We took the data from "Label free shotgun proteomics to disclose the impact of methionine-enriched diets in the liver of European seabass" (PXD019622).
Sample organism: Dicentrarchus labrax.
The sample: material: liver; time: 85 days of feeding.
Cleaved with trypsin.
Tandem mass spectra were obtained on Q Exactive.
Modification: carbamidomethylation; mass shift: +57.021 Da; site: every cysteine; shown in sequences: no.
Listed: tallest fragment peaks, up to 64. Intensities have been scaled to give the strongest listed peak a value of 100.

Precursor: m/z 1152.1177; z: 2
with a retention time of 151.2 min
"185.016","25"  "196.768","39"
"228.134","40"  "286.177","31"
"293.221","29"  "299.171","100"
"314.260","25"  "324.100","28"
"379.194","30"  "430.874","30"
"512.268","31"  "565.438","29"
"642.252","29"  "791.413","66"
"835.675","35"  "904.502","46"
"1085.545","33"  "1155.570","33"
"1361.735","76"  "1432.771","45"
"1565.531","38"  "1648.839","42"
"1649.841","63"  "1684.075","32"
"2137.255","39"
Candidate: INALTAASEAACLILSVDETIK
Est. probability: 0.90
Mass error: +5.1 ppm
Bonds covered: 7 of 21
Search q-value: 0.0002
Source protein: T-complex protein 1 subunit eta (cct7, A0A8C4EP58)
Residues: 524-545
Species: Dicentrarchus labrax
Precursor neutral mass: 2302.221 Da
Order taken from the database: I1-N2, L4-A7, S8-E9, A11-I14, S16-K22
Peaks accounted for:
"185.016","25"[?]  "196.768","39"[?]
"228.134","40"[b2]  "286.177","31"[internal ALT]
"293.221","29"[?]  "299.171","100"[b3]
"314.260","25"[?]  "324.100","28"[?]
"379.194","30"[?]  "430.874","30"[?]
"512.268","31"[?]  "565.438","29"[?]
"642.252","29"[?]  "791.413","66"[y7]
"835.675","35"[?]  "904.502","46"[y8]
"1085.545","33"[?]  "1155.570","33"[?]
"1361.735","76"[y12]  "1432.771","45"[y13]
"1565.531","38"[?]  "1648.839","42"[y15]
"1649.841","63"[y15 13C]  "1684.075","32"[?]
"2137.255","39"[?]